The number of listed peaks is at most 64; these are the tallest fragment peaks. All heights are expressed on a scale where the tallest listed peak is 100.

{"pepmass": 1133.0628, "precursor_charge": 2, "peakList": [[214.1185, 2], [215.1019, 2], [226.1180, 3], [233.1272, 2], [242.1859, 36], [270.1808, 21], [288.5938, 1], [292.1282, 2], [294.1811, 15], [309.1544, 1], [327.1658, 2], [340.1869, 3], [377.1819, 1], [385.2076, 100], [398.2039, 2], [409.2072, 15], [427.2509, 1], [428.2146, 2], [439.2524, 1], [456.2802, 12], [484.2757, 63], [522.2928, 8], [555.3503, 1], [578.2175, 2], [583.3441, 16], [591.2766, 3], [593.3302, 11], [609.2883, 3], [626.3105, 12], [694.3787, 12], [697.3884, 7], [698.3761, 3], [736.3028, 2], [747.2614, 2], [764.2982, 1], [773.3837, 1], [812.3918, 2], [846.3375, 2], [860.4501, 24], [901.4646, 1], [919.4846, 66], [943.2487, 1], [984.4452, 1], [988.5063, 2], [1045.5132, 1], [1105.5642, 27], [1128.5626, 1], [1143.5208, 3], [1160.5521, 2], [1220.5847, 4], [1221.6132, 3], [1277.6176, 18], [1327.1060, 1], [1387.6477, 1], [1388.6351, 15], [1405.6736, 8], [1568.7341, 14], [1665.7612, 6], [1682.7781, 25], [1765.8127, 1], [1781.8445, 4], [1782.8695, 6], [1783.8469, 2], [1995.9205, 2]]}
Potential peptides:
1) (cam)-VLDVVNYQGDWPQTAIDFK [75%]
2) other [25%]
Precursor neutral mass: 2264.111 Da
Peaks accounted for: b3 385.21, y8 919.48, b4 484.28, a2 242.19, y9 1105.56, y14 1682.78, b7 860.45, b2 270.18, y11 1277.62, b5 583.34, y3 409.21, y2 294.18, y12-17 1388.64, y13 1568.73, internal PQTAID 626.31, a4 456.28, y6 694.38, y5 593.33, y4 522.29, y12 1405.67, b6 697.39, y14-17 1665.76, y15 1781.84, y10 1220.58, b10-17 1143.52, internal PQ 226.12, internal DV 215.10, internal PQTA 398.20, internal PQT 327.17, b10 1160.55, internal DVVN 428.21, b8 988.51, internal VN 214.12, internal YQ 292.13, internal LDVV 427.25, a5 555.35, internal VNY 377.18, internal PQT-18 309.15

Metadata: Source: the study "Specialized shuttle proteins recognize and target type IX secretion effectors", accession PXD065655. The material is from Flavobacterium johnsoniae. Sample details: strain: CJ1827 (streptomycin-resistant derivative of ATCC 17061); material: cell lysate; medium: Casitone Yeast Extract (CYE); extract: anti-GFP co-immunoprecipitation after DSSO cross-linking. Digest: trypsin. Measured on Q Exactive Plus. Where isotope peaks gave a fragment's charge, it was converted to its singly charged m/z.